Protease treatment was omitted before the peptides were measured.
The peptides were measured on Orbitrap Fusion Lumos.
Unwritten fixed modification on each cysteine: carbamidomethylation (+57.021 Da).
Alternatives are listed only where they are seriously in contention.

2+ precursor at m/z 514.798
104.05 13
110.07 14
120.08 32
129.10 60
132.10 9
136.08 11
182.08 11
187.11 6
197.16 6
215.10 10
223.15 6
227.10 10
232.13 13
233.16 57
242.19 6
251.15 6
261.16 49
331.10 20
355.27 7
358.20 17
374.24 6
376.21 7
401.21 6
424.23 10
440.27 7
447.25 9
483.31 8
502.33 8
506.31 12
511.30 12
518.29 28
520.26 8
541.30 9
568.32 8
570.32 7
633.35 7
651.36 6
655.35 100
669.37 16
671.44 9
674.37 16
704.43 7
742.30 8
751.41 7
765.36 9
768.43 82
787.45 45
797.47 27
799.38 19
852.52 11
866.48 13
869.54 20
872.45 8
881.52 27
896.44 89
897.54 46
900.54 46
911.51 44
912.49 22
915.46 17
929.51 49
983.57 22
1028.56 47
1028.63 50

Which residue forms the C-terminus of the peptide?
V (valine).

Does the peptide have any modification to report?
No, none to report.

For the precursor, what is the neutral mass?
Applying (m/z − 1.00728) × 2 yields 1027.581 Da.

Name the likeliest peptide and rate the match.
{"FLLHGTKNV": 0.99}

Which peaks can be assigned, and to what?
mz,ion
655.35,y6
768.43,y7
233.16,a2
261.16,b2
911.51,b8
120.08,imm(F)
518.29,y5
881.52,y8
797.47,b7
669.37,b6
110.07,imm(H)
232.13,y2
511.30,b4
215.10,y2-NH3
424.23,HGTK internal
447.25,b8-H2O 2+
568.32,b5
483.31,a4
376.21,y7-NH3 2+
751.41,y7-NH3
651.36,b6-H2O
251.15,LH internal
223.15,LH-CO internal
401.21,GTKN internal
374.24,b3